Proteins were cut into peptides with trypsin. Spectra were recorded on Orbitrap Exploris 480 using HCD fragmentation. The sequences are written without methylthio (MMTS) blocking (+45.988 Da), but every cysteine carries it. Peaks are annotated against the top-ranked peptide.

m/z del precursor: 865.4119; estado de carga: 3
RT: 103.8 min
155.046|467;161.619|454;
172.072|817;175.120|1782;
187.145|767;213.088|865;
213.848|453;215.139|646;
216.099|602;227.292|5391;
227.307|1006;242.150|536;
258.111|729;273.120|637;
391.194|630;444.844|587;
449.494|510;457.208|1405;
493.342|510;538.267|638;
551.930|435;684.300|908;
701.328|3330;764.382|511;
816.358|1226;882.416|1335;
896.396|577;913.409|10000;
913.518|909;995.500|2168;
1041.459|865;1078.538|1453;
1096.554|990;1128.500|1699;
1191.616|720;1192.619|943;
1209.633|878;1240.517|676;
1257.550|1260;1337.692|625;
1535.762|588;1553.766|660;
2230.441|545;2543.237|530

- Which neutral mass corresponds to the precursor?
  2593.214 Da, calculated as (m/z − 1.00728) × 3.

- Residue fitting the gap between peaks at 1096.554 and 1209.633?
  Between the peaks lies a gap of 113.079, matching leucine or isoleucine (L/I), for which the residue mass is 113.084.

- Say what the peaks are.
  y1 +R: 175.120
y3 +TD: 391.194
y4 +F: 538.267
y5 +Y: 701.328
y6 +D: 816.358
y7 +P: 913.409
y7++: 457.208
y8 +Q: 1041.459
y9 +S: 1128.500
y10 +E: 1257.550
b2 +GN: 172.072
b3 +T: 273.120
b8: 882.416
b9 +L: 995.500
b10 +T: 1096.554
b11 +L: 1209.633
b12 +Q: 1337.692
b14 +ES: 1553.766
y5-NH3: 684.300
y10-NH3: 1240.517
b2-NH3: 155.046
b10-H2O: 1078.538
b11-H2O: 1191.616
b14-H2O: 1535.762
int(LT-CO): 187.145
int(PD): 213.088
int(LT): 215.139
int(NT): 216.099
int(LQ): 242.150
int(QE): 258.111
b11-H2O isotope: 1192.619

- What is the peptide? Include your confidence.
  GNTMIDHLLTLQESQPDYFTDR
Match confidence: confident, 99%
Also possible: none

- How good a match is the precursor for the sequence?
  The computed m/z is 865.4112; the error is therefore +0.8 ppm.

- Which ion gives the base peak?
  The ion y7 accounts for m/z 913.409: the last 7 residues (PDYFTDR), charge 1+.